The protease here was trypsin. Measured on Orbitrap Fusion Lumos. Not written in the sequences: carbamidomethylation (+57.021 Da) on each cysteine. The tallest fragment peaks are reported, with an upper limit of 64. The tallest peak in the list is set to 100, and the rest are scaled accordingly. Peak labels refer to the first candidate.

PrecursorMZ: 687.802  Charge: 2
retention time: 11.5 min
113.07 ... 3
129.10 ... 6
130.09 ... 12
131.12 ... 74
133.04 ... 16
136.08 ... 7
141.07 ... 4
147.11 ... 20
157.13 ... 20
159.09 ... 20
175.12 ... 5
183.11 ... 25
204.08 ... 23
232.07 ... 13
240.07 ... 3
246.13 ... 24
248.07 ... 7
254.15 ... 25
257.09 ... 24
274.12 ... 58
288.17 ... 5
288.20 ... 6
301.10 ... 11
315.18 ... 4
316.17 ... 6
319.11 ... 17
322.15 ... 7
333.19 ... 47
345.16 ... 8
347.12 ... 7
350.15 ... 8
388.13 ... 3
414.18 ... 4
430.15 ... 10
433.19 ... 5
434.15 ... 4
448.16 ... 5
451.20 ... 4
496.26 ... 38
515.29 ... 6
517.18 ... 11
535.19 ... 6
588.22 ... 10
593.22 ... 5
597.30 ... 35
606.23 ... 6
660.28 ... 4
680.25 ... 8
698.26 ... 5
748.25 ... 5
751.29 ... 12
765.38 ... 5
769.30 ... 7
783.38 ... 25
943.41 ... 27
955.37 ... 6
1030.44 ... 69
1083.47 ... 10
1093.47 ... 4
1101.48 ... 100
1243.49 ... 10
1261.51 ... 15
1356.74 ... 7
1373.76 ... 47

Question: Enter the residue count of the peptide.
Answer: It contains 10 residues.

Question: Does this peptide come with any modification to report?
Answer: No modification to report.

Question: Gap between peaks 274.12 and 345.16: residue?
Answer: A residue mass of 71.04, that of alanine (A), matches the observed gap of 71.04.

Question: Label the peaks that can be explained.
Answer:
y1-18 129.10
y1-17 130.09
imm. C(cam) 133.04
imm. Y 136.08
y1 147.11
imm. W 159.09
internal CA-28 204.08
internal CA 232.07
a2 246.13
internal SC 248.07
b2 274.12
internal CAS-18 301.10
y2-18 315.18
y2-17 316.17
internal CAS 319.11
internal YW-28 322.15
y2 333.19
b3 345.16
internal CW 347.12
internal YW 350.15
b4-18 414.18
internal CWT-18 430.15
internal WTY-18 433.19
internal SCW 434.15
internal CWT 448.16
internal WTY 451.20
y3 496.26
internal SCWT 535.19
y4 597.30
y5-18 765.38
y5 783.38
y6 943.41
y7 1030.44
y8-18 1083.47
y8 1101.48
y9 1261.51

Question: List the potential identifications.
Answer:
#1 LCASCWTYWK (almost certain, 99%)

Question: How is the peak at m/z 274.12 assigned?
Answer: The ion b2 accounts for m/z 274.12: the first 2 residues (LC), charge 1+.

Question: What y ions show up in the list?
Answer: y1, y2, y3, y4, y5, y6, y7, y8 and y9.

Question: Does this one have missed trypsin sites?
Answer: None.

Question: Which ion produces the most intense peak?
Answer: m/z 1101.48 is assigned as y8, that is, the last 8 residues (ASCWTYWK), charge 1+.